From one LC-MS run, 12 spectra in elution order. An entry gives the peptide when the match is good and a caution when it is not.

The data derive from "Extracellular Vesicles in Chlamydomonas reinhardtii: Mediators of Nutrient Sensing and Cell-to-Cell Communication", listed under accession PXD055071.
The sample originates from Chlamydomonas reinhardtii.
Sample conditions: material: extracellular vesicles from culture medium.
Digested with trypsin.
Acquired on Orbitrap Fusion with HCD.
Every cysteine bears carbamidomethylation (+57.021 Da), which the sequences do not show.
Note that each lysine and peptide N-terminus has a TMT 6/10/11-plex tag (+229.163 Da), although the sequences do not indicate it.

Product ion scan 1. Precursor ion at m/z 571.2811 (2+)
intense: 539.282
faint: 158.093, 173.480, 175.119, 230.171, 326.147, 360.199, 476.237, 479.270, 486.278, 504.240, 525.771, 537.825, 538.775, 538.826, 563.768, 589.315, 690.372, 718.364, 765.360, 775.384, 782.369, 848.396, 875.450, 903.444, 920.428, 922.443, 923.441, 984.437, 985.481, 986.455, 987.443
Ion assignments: [(175.12, "y1 +R"), (360.20, "y3 +GQ"), (765.36, "y6 +M[Dioxidation]LE"), (782.37, "b4"), (158.09, "y1-NH3"), (476.24, "b2-CH4SO"), (718.36, "b4-CH4SO"), (775.38, "b5-CH4SO"), (903.44, "b6-CH4SO"), (539.28, "precursor-CH4SO 2+"), (230.17, "tag ion")]
Match: M[Oxidation]M[Dioxidation]LEGQR
Certainty: about even

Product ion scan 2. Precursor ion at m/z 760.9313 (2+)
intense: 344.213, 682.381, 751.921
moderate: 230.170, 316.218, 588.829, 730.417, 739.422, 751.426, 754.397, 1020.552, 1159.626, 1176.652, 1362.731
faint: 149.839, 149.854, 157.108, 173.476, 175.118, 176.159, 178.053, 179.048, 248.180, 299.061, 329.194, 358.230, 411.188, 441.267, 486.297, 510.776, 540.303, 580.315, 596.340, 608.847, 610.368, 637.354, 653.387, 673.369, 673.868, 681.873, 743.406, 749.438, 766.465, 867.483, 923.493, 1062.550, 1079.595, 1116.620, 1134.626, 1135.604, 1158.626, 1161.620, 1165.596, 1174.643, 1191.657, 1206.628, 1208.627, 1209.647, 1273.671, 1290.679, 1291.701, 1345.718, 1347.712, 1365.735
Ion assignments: [(175.12, "y1 +R"), (329.19, "y3 +PG"), (653.39, "y6 +PAR"), (766.47, "y7 +L"), (1079.60, "y10 +PSE"), (540.30, "y10 2+"), (1176.65, "y11 +P"), (588.83, "y11 2+"), (344.21, "b1 +N"), (441.27, "b2 +P"), (754.40, "b5 +PSE"), (867.48, "b6 +L"), (1191.66, "b9 +PAR"), (596.34, "b9 2+"), (673.37, "b11 2+ +PG"), (157.11, "y1-H2O"), (749.44, "y7-NH3"), (1158.63, "y11-H2O"), (1159.63, "y11-NH3"), (580.32, "y11-NH3 2+"), (1174.64, "b9-NH3"), (316.22, "a1"), (751.43, "precursor-H2O 2+"), (751.92, "precursor-NH3 2+"), (411.19, "int PPSE"), (230.17, "tag ion"), (673.87, "b11 2+ iso1")]
Match: NPPSELPARPGR as its M+1 isotope
Certainty: almost certain

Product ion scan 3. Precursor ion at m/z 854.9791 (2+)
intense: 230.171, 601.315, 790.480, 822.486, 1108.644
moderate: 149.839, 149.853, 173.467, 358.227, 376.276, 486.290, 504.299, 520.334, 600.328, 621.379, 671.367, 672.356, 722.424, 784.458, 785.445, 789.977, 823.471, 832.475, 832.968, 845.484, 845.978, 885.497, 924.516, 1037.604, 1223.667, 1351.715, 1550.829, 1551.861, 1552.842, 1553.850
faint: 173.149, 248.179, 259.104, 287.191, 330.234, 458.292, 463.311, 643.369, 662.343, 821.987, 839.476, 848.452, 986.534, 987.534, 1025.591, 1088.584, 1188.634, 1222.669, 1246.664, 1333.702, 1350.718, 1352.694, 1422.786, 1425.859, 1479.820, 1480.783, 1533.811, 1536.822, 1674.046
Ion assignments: [(376.28, "y1 +K"), (463.31, "y2 +S"), (520.33, "y3 +G"), (621.38, "y4 +T"), (722.42, "y5 +T"), (823.47, "y6 +T"), (924.52, "y7 +T"), (1037.60, "y8 +L"), (1108.64, "y9 +A"), (1223.67, "y10 +N[Deamidated]"), (1351.72, "y11 +Q"), (1422.79, "y12 +A"), (287.19, "b1 +G"), (358.23, "b2 +A"), (486.29, "b3 +Q"), (601.32, "b4 +N[Deamidated]"), (672.36, "b5 +A"), (785.45, "b6 +L"), (987.53, "b8 +TT"), (1088.58, "b9 +T"), (1246.66, "b11 +TG"), (1333.70, "b12 +S"), (330.23, "a2"), (458.29, "a3"), (845.98, "precursor-H2O 2+"), (230.17, "tag ion")]
Match: GAQN[Deamidated]ALTTTTGSK
Certainty: almost certain

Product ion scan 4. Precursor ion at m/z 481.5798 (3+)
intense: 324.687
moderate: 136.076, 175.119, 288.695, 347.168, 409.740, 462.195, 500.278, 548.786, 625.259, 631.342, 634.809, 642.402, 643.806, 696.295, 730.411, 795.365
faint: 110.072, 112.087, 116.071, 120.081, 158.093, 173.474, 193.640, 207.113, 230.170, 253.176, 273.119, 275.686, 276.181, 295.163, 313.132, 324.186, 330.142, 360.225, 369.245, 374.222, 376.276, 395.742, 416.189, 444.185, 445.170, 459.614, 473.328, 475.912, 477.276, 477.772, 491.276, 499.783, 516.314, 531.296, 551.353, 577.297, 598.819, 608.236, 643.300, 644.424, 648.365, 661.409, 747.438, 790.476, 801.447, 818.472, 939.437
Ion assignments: [(175.12, "y1 +R"), (347.17, "y3 +GD"), (462.20, "y4 +N[Deamidated]"), (625.26, "y5 +Y"), (313.13, "y5 2+"), (696.30, "y6 +A"), (795.37, "y7 +V"), (193.64, "b1 2+ +R"), (648.37, "b3 +FD"), (324.69, "b3 2+"), (747.44, "b4 +V"), (374.22, "b4 2+"), (818.47, "b5 +A"), (409.74, "b5 2+"), (491.28, "b6 2+ +Y"), (548.79, "b7 2+ +N[Deamidated]"), (577.30, "b8 2+ +G"), (634.81, "b9 2+ +D"), (158.09, "y1-NH3"), (273.12, "y2-NH3"), (330.14, "y3-NH3"), (444.19, "y4-H2O"), (445.17, "y4-NH3"), (608.24, "y5-NH3"), (516.31, "b2-NH3"), (631.34, "b3-NH3"), (730.41, "b4-NH3"), (801.45, "b5-NH3"), (790.48, "a5"), (112.09, "imm(R-NH3)"), (120.08, "imm(F)"), (136.08, "imm(Y)"), (230.17, "tag ion")]
Match: RFDVAYN[Deamidated]GDR
Certainty: almost certain

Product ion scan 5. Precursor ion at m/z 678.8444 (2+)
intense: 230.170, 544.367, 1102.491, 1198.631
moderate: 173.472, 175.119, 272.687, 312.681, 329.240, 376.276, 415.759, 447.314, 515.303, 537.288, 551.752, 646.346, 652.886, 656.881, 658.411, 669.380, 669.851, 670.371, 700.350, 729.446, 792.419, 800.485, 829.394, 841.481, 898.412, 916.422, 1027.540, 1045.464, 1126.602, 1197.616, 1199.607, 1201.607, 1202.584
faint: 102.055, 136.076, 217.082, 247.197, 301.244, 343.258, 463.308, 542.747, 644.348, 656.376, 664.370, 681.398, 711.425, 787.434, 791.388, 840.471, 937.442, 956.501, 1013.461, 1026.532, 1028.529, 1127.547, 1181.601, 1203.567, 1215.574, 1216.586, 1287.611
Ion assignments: no assignments
Match: no peptide assigned

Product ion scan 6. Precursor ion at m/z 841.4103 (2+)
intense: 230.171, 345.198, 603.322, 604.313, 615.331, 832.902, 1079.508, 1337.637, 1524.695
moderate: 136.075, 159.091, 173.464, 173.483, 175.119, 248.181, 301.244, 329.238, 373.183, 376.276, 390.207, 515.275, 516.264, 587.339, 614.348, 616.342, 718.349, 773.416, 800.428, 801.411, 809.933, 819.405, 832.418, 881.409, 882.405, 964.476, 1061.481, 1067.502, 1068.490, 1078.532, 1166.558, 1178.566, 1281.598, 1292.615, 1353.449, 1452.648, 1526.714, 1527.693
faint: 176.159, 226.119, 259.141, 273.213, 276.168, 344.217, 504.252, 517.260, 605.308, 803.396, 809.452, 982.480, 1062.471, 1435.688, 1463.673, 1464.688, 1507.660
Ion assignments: [(175.12, "y1 +R"), (276.17, "y2 +T"), (390.21, "y3 +N"), (504.25, "y4 +N"), (603.32, "y5 +V"), (718.35, "y6 +D"), (881.41, "y7 +Y"), (1067.50, "y8 +W"), (1166.56, "y9 +V"), (1337.64, "y11 +GN"), (345.20, "b1 +N[Deamidated]"), (516.26, "b3 +GN"), (615.33, "b4 +V"), (801.41, "b5 +W"), (964.48, "b6 +Y"), (1079.51, "b7 +D"), (1178.57, "b8 +V"), (1292.62, "b9 +N"), (259.14, "y2-NH3"), (373.18, "y3-NH3"), (1061.48, "b7-H2O"), (1062.47, "b7-NH3"), (587.34, "a4"), (773.42, "a5"), (832.42, "precursor-H2O 2+"), (832.90, "precursor-NH3 2+"), (136.08, "imm(Y)"), (159.09, "imm(W)"), (230.17, "tag ion")]
Match: N[Deamidated]GNVWYDVNNTR
Certainty: almost certain

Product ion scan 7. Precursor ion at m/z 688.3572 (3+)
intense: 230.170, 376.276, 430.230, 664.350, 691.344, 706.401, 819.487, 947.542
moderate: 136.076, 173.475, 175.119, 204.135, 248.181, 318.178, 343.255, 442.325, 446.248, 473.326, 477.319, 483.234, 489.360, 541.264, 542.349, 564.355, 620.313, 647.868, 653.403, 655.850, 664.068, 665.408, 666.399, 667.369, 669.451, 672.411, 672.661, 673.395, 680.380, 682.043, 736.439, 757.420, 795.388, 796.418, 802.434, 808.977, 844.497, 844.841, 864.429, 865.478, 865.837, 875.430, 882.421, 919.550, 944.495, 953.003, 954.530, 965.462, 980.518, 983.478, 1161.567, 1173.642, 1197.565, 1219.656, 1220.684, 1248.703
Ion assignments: [(376.28, "y1 +K"), (477.32, "y2 +T"), (564.36, "y3 +S"), (665.41, "y4 +T"), (736.44, "y5 +A"), (865.48, "y6 +E"), (980.52, "y7 +D"), (664.35, "b4"), (795.39, "b5 +M"), (882.42, "b6 +S"), (983.48, "b7 +T"), (1197.57, "b9 +VD"), (691.34, "y11-NH3 2+"), (965.46, "b7-H2O"), (136.08, "imm(Y)"), (230.17, "tag ion")]
Match: GYVDMSTVDEATSTK as its M+1 isotope
Certainty: almost certain

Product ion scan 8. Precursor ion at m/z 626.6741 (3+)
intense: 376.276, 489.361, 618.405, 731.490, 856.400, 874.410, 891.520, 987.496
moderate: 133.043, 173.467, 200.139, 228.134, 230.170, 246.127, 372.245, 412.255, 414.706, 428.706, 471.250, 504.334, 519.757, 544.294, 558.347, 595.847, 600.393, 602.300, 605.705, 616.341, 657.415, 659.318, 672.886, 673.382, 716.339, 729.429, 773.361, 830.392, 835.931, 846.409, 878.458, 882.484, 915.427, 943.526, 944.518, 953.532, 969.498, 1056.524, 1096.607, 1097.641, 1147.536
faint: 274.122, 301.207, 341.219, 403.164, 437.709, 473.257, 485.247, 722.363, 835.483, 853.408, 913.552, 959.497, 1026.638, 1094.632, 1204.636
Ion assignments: [(376.28, "y1 +K"), (489.36, "y2 +L"), (618.41, "y3 +E"), (731.49, "y4 +L"), (891.52, "y5 +C"), (473.26, "b2 +DQ"), (544.29, "b3 +A"), (659.32, "b4 +N[Deamidated]"), (716.34, "b5 +G"), (773.36, "b6 +G"), (874.41, "b7 +T"), (987.50, "b8 +I"), (1147.54, "b9 +C"), (600.39, "y3-H2O"), (856.40, "b7-H2O"), (969.50, "b8-H2O"), (959.50, "a8"), (246.13, "int IC-CO"), (274.12, "int IC"), (403.16, "int CLE"), (133.04, "imm(C(cam))"), (230.17, "tag ion")]
Match: DQAN[Deamidated]GGTICLELK
Certainty: almost certain

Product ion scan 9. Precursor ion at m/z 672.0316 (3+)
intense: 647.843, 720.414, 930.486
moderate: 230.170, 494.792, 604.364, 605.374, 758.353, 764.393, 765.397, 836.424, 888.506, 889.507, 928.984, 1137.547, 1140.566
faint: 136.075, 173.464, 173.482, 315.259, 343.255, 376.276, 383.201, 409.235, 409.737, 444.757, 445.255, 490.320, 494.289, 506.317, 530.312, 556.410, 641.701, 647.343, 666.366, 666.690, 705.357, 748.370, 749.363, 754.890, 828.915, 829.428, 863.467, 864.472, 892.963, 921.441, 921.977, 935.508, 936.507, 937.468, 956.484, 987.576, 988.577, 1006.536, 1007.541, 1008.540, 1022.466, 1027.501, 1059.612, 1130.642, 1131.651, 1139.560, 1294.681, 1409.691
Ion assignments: no assignments
Match: no peptide assigned

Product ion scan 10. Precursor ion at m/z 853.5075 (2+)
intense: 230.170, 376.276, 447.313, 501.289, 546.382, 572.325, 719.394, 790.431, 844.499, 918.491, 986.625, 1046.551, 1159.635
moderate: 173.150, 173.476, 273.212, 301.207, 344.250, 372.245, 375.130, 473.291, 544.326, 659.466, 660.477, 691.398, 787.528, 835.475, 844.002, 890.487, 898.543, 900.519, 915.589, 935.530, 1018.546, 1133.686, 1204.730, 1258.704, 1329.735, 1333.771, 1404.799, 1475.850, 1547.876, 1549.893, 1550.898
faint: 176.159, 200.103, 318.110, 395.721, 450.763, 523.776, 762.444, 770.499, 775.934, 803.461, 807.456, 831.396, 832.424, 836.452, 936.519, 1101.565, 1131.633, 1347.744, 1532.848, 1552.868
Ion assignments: [(376.28, "y1 +K"), (447.31, "y2 +A"), (546.38, "y3 +V"), (659.47, "y4 +I"), (787.53, "y5 +Q"), (915.59, "y6 +Q"), (986.63, "y7 +A"), (1133.69, "y8 +F"), (1204.73, "y9 +A"), (1333.77, "y10 +E"), (1404.80, "y11 +A"), (301.21, "b1 +A"), (372.25, "b2 +A"), (501.29, "b3 +E"), (572.33, "b4 +A"), (719.39, "b5 +F"), (790.43, "b6 +A"), (918.49, "b7 +Q"), (1046.55, "b8 +Q"), (1159.64, "b9 +I"), (1258.70, "b10 +V"), (1329.74, "b11 +A"), (770.50, "y5-NH3"), (273.21, "a1"), (344.25, "a2"), (473.29, "a3"), (544.33, "a4"), (691.40, "a5"), (1131.63, "a9"), (844.00, "precursor-H2O 2+"), (844.50, "precursor-NH3 2+"), (200.10, "int AQ"), (230.17, "tag ion")]
Match: AAEAFAQQIVAK as its M+1 isotope
Certainty: almost certain

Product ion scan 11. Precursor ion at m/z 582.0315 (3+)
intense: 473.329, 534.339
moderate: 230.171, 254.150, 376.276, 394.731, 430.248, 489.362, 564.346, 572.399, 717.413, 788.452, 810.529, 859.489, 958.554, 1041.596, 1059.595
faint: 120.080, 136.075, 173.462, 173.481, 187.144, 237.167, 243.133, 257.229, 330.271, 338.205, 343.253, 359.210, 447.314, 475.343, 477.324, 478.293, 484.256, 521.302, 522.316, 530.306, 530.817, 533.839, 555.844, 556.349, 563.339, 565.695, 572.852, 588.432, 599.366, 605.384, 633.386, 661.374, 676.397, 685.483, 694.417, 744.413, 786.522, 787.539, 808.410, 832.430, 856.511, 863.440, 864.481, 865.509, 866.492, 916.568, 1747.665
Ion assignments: [(376.28, "y1 +K"), (473.33, "y2 +P"), (237.17, "y2 2+"), (572.40, "y3 +V"), (685.48, "y4 +I"), (786.52, "y5 +T"), (343.25, "b1 +L"), (563.34, "b3 +YG"), (717.41, "b5 +PG"), (788.45, "b6 +A"), (859.49, "b7 +A"), (958.55, "b8 +V"), (1059.60, "b9 +T"), (533.84, "y9-H2O 2+"), (534.34, "y9-NH3 2+"), (1041.60, "b9-H2O"), (136.08, "imm(Y)"), (230.17, "tag ion")]
Match: LYGPGAAVTIVPK
Certainty: almost certain

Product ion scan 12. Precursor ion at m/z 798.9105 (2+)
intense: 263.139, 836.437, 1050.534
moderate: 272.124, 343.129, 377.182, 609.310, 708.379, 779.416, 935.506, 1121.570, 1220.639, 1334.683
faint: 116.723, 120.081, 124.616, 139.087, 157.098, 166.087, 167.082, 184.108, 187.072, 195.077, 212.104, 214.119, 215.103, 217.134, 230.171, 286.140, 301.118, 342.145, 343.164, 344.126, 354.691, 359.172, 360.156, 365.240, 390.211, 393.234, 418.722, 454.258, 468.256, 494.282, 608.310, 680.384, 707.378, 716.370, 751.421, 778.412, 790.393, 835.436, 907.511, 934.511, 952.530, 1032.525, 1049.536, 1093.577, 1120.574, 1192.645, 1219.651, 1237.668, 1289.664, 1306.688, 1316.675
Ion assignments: [(166.09, "y1 +F"), (263.14, "y2 +P"), (377.18, "y3 +N"), (393.23, "b1 +Y"), (494.28, "b2 +T"), (609.31, "b3 +D"), (708.38, "b4 +V"), (779.42, "b5 +A"), (836.44, "b6 +G"), (935.51, "b7 +V"), (1050.53, "b8 +D"), (1121.57, "b9 +A"), (1220.64, "b10 +V"), (1334.68, "b11 +N"), (359.17, "y3-H2O"), (360.16, "y3-NH3"), (1032.53, "b8-H2O"), (1316.68, "b11-H2O"), (365.24, "a1"), (680.38, "a4"), (751.42, "a5"), (907.51, "a7"), (1093.58, "a9"), (1192.65, "a10"), (1306.69, "a11"), (790.39, "precursor-NH3 2+"), (157.10, "int GV"), (184.11, "int NP-CO"), (187.07, "int DA"), (212.10, "int NP"), (214.12, "int VN"), (215.10, "int DV"), (272.12, "int GVD"), (286.14, "int DVA"), (343.16, "int DVAG"), (120.08, "imm(F)"), (230.17, "tag ion")]
Match: YTDVAGVDAVNPF
Certainty: almost certain